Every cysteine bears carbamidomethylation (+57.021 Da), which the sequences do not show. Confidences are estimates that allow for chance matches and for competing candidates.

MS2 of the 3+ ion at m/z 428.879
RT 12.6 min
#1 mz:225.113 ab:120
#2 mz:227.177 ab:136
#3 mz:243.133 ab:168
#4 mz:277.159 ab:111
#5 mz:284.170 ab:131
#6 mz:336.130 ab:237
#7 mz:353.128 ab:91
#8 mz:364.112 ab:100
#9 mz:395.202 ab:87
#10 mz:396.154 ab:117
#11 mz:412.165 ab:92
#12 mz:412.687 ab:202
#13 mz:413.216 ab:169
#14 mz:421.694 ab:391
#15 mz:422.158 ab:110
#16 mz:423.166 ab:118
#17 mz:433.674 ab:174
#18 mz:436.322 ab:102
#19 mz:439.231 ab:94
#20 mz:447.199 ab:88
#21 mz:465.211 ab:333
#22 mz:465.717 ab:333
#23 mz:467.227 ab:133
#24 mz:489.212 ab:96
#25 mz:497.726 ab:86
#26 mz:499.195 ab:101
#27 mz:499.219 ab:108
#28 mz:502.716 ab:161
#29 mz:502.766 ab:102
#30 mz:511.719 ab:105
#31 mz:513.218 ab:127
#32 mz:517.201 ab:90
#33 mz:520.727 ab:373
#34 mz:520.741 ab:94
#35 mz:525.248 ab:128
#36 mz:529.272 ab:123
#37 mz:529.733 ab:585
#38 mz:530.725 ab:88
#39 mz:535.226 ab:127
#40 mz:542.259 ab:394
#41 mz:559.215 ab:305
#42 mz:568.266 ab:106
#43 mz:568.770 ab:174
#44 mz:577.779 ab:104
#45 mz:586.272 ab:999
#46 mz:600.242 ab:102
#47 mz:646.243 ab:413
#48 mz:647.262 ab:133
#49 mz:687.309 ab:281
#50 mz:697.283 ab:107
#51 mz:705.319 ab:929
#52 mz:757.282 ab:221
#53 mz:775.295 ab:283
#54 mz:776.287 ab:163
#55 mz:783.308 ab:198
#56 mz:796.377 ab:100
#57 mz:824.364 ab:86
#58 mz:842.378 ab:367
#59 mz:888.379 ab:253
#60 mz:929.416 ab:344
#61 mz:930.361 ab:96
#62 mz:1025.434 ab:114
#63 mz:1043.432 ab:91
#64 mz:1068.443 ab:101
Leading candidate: LLESHYEEHK
Certainty: 50%
Alternatives: ILESHYEEHK [50%]
The I/L forms fit the peaks equally well.
Precursor neutral mass: 1283.615 Da
Annotation, taking the likeliest candidate: 586.272 (y9++), 705.319 (y5), 529.733 (y8++), 542.259 (y4), 421.694 (y6++), 520.727 (y8-H2O++), 842.378 (y6), 929.416 (y7), 465.211 (y7++), 465.717 (y7++ isotope), 559.215 (int HYEE), 687.309 (y5-H2O), 412.687 (y6-H2O++), 413.216 (y3), 243.133 (int LE), 227.177 (b2), 467.227 (int LESH), 284.170 (y2), 396.154 (int EEH), 422.158 (int YEE), 395.202 (y3-H2O), 824.364 (y6-H2O)

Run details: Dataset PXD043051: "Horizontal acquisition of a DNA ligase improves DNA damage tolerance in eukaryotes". The material is from Adineta vaga. Sample conditions: material: whole animal soluble protein extract. Proteolytic enzyme: trypsin. Data were collected on timsTOF Pro.